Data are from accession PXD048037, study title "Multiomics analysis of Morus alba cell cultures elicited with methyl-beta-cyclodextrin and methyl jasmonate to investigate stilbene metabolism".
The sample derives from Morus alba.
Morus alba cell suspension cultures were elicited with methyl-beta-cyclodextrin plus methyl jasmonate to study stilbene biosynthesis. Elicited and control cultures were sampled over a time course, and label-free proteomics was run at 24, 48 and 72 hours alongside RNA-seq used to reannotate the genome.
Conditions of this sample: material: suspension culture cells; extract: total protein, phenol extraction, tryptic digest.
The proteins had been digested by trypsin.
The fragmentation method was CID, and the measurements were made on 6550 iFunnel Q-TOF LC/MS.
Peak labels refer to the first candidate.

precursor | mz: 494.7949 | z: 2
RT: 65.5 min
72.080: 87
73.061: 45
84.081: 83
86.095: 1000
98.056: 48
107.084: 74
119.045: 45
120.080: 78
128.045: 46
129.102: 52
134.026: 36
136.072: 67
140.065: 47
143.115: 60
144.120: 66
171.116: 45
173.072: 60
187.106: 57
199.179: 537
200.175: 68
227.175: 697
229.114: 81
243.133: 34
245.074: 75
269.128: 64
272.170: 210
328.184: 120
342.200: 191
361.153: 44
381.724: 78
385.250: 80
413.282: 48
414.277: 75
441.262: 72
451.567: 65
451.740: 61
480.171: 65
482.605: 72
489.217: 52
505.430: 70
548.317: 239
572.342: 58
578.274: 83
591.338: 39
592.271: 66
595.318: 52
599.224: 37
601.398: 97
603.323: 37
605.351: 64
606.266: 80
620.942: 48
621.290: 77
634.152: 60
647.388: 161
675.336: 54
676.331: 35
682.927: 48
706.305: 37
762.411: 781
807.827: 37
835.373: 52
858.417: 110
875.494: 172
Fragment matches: 86.095 (L/I immonium), 762.411 (y6), 227.175 (b2), 199.179 (a2), 548.317 (y4), 272.170 (y2), 342.200 (b3), 875.494 (y7), 647.388 (y5), 328.184 (internal-LDV), 72.080 (V immonium), 385.250 (y3)
Top hit: ILDVYIPR [99%]
Modified residues: none; Molecular formula: C47H77N11O12; Bond coverage: 6 of 7